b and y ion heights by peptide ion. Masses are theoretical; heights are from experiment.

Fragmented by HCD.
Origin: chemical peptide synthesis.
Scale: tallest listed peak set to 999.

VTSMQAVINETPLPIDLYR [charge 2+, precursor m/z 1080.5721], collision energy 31
175.119	174	y(1)
201.123	64	b(2)
338.182	76	y(2)
451.266	634	y(3)
547.254	72	b(5)
566.293	116	y(4)
618.292	261	b(6)
717.360	166	b(7)
776.430	584	y(6)
830.444	109	b(8)
986.567	999	y(8)
1087.615	587	y(9)
1216.657	219	y(10)
1330.700	867	y(11)
1443.784	987	y(12)
1542.853	356	y(13)
1613.890	379	y(14)
1741.948	122	y(15)

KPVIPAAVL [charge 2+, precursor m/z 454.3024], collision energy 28
132.102	301	y(1)
226.155	10	b(2)
231.170	109	y(2)
268.184	21	b(5)^2+
303.702	10	b(6)^2+
325.223	19	b(3)
388.755	8	b(8)^2+
438.307	88	b(4)
470.297	22	y(5)
606.397	140	b(6)
677.434	999	b(7)
776.503	355	b(8)

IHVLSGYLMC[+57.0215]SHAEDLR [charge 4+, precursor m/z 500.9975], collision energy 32
175.119	131	y(1)
251.150	190	b(2)
288.203	999	y(2)
350.219	258	b(3)
370.688	136	y(6)^2+
373.495	20	y(9)^3+
385.713	13	b(7)^2+
403.230	44	y(3)
411.190	24	y(10)^3+
414.204	118	y(7)^2+
463.303	67	b(4)
494.219	413	y(8)^2+
550.335	33	b(5)
559.740	683	y(9)^2+
603.310	262	y(5)
607.356	315	b(6)
616.282	277	y(10)^2+
740.369	154	y(6)
770.420	317	b(7)
827.401	266	y(7)
883.504	34	b(8)
987.431	132	y(8)
1118.472	23	y(9)

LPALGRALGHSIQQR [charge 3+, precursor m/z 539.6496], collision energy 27
175.119	47	y(1)
211.144	163	b(2)
282.181	89	b(3)
384.709	63	y(6)^2+
395.265	13	b(4)
396.758	12	b(8)^2+
413.220	17	y(7)^2+
431.236	68	y(3)
469.762	21	y(8)^2+
493.798	127	b(10)^2+
537.314	83	b(11)^2+
544.320	79	y(4)
611.842	275	y(11)^2+
631.352	208	y(5)
668.384	339	y(12)^2+
703.902	999	y(13)^2+
752.429	639	y(14)^2+
849.531	41	b(9)

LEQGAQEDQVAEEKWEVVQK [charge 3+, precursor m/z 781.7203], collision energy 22
147.113	34	y(1)
243.134	701	b(2)
275.171	67	y(2)
371.193	379	b(3)
374.240	44	y(3)
428.214	69	b(4)
458.766	25	y(7)^2+
473.308	38	y(4)
499.251	129	b(5)
523.287	45	y(8)^2+
587.809	52	y(9)^2+
602.351	22	y(5)
623.327	86	y(10)^2+
627.310	55	b(6)
672.862	42	y(11)^2+
736.891	53	y(12)^2+
756.352	30	b(7)
788.430	57	y(6)
794.404	183	y(13)^2+
858.926	336	y(14)^2+
871.379	12	b(8)
871.405	12	b(15)^2+
916.525	18	y(7)
922.955	405	y(15)^2+
935.926	11	b(16)^2+
958.473	212	y(16)^2+
985.461	17	b(17)^2+
986.984	999	y(17)^2+
1045.568	13	y(8)
1051.013	576	y(18)^2+
1098.506	28	b(10)
1099.024	12	b(19)^2+
1115.535	55	y(19)^2+
1174.610	13	y(9)

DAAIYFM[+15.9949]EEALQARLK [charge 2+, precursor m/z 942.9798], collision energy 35
147.113	30	y(1)
187.071	422	b(2)
258.108	999	b(3)
260.197	23	y(2)
371.193	270	b(4)
416.298	58	y(3)
487.335	113	y(4)
534.256	51	b(5)
602.821	33	y(10)^2+
615.394	145	y(5)
676.356	44	y(11)^2+
681.324	22	b(6)
728.478	128	y(6)
757.887	52	y(12)^2+
799.515	191	y(7)
814.429	22	y(13)^2+
849.948	8	y(14)^2+
928.557	141	y(8)
1057.600	200	y(9)
1204.635	86	y(10)
1351.704	84	y(11)
1514.767	43	y(12)

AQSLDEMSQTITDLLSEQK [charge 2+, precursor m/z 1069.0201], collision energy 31
147.113	108	y(1)
200.103	131	b(2)
275.171	295	y(2)
404.214	177	y(3)
491.246	999	y(4)
604.330	511	y(5)
717.414	380	y(6)
775.329	141	b(7)
832.441	279	y(7)
862.361	103	b(8)
933.489	685	y(8)
990.420	85	b(9)
1046.573	286	y(9)
1091.467	64	b(10)
1147.620	475	y(10)
1275.679	170	y(11)
1362.711	411	y(12)

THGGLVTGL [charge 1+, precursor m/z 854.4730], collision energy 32
239.114	770	b(2)
290.171	119	y(3)
296.135	280	b(3)
353.157	428	b(4)
466.241	999	b(5)
565.309	713	b(6)
666.357	145	b(7)
723.378	75	b(8)
753.425	148	y(8)

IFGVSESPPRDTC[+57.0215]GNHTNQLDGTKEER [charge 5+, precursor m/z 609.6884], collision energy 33
175.119	166	y(1)
261.160	333	b(2)
281.153	41	y(4)^2+
304.162	326	y(2)
318.181	278	b(3)
331.677	34	y(5)^2+
360.188	360	y(6)^2+
417.701	31	y(7)^2+
433.204	150	y(3)
476.567	40	y(12)^3+
538.273	28	y(9)^2+
561.299	123	y(4)
595.294	71	y(10)^2+
645.818	130	y(11)^2+
662.347	41	y(5)
714.347	132	y(12)^2+
719.368	391	y(6)
720.356	96	b(7)
743.342	79	y(19)^3+
771.369	57	y(13)^2+
775.693	454	y(20)^3+
776.022	502	b(21)^3+
799.880	28	y(14)^2+
804.703	517	y(21)^3+
834.395	324	y(7)
847.718	209	y(22)^3+
876.728	999	y(23)^3+
909.751	81	y(24)^3+
928.758	142	y(25)^3+
930.419	55	y(16)^2+
947.479	128	y(8)
1075.538	68	y(9)
1163.530	50	b(21)^2+
1189.581	147	y(10)
1290.628	88	y(11)

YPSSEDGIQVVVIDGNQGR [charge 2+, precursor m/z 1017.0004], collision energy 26
175.119	100	y(1)
531.263	499	y(5)
646.290	649	y(6)
679.257	211	b(6)
759.374	622	y(7)
849.362	373	b(8)
858.443	999	y(8)
957.511	675	y(9)
1056.580	195	y(10)
1076.490	391	b(10)
1175.558	498	b(11)
1184.638	494	y(11)
1274.626	226	b(12)
1354.744	203	y(13)

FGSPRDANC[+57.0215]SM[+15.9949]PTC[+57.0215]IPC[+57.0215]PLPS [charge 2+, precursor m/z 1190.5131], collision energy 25
203.103	297	y(2)
389.182	35	b(4)
413.239	293	y(4)
545.283	21	b(5)
670.323	999	y(6)
783.407	82	y(7)
845.390	24	b(8)
855.855	85	b(15)^2+
943.438	22	y(8)
984.397	186	b(17)^2+
1032.923	59	b(18)^2+
1044.485	21	y(9)
1044.952	95	y(18)^2+
1088.468	28	y(19)^2+
1089.465	848	b(19)^2+
1137.992	32	b(20)^2+
1141.538	184	y(10)
1239.488	247	b(11)
1437.589	28	b(13)
1597.619	26	b(14)
1710.703	249	b(15)

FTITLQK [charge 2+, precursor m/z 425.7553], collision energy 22
147.113	48	y(1)
249.123	406	b(2)
275.171	42	y(2)
301.697	40	y(5)^2+
352.221	23	y(6)^2+
362.207	7	b(3)
388.255	66	y(3)
463.255	19	b(4)
489.303	320	y(4)
576.339	6	b(5)
602.387	999	y(5)
703.435	406	y(6)